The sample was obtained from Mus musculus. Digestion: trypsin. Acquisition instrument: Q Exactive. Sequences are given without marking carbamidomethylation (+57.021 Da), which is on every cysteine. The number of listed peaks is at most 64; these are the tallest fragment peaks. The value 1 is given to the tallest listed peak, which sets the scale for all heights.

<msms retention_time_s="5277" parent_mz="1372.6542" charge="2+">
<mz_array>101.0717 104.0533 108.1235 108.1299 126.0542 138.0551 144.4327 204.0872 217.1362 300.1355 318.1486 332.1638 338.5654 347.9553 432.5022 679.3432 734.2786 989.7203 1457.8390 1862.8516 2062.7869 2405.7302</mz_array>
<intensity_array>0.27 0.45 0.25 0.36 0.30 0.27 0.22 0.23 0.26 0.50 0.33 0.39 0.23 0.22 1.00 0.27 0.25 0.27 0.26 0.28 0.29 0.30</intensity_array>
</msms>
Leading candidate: VSMILQSPAFCEELESMIQEQFK 60%
Peaks accounted for: {"imm(Q)": 101.0717, "imm(M)": 104.0533, "b(3)-H2O": 300.1355, "b(3)": 318.1486, "int SMI": 332.1638, "y(5)": 679.3432, "int PAFCEE": 734.2786}